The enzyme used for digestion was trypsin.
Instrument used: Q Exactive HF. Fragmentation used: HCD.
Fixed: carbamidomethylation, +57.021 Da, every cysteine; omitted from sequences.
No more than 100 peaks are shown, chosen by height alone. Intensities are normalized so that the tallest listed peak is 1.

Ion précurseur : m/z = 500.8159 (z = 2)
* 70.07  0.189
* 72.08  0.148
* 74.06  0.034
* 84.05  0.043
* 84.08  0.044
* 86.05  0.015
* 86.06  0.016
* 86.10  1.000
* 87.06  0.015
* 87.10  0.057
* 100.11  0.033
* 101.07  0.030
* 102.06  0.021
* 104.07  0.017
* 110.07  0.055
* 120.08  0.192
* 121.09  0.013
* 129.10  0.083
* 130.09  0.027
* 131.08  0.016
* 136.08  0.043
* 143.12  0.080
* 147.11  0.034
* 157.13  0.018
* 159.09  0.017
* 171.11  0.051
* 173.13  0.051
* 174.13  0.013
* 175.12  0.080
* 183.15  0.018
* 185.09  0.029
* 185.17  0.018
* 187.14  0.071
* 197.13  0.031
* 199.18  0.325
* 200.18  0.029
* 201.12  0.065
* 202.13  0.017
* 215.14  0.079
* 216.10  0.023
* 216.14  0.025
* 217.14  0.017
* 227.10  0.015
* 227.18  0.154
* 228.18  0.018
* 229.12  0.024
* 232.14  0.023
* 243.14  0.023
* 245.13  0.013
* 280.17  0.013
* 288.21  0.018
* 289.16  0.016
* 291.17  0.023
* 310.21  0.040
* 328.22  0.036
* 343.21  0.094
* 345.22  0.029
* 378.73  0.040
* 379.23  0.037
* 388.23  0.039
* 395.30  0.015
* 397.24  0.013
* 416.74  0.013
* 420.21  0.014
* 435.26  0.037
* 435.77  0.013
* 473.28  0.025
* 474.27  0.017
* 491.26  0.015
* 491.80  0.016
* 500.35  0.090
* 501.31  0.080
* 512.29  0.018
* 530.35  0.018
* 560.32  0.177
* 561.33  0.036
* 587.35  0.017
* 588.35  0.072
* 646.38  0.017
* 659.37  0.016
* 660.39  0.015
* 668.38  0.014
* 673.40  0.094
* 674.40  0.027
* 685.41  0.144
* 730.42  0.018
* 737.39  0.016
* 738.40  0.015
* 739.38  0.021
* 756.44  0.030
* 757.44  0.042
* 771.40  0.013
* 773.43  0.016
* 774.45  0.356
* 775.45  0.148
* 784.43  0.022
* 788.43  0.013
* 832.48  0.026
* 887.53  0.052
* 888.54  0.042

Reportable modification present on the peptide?
The answer is no.

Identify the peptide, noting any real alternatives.
ILTLSQIGR [0.99]

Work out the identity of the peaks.
mz,ion
175.12,y(1)+
232.14,y(2)+
345.22,y(3)+
473.28,y(4)+
560.32,y(5)+
673.40,y(6)+
774.45,y(7)+
887.53,y(8)+
227.18,b(2)+
328.22,b(3)+
756.44,y(7)-H2O+
378.73,y(7)-H2O++
435.26,y(8)-H2O++
310.21,b(3)-H2O+
199.18,a(2)+
143.12,internal IG-CO
171.11,internal IG
173.13,internal LS-CO
187.14,internal LT-CO
197.13,internal LT-H2O
201.12,internal LS
215.14,internal LT
216.10,internal SQ
74.06,immonium T
84.05,immonium Q-NH3
86.10,immonium L/I
101.07,immonium Q
87.10,immonium L/I isotope
174.13,internal LS-CO isotope
200.18,a(2)+ isotope
202.13,internal LS isotope
216.14,internal LT isotope
228.18,b(2)+ isotope
379.23,y(7)-H2O++ isotope
674.40,y(6)+ isotope
775.45,y(7)+ isotope
888.54,y(8)+ isotope

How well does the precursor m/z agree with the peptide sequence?
Using the theoretical m/z of 500.8111, one obtains an error of +9.6 ppm.

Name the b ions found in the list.
b2 and b3.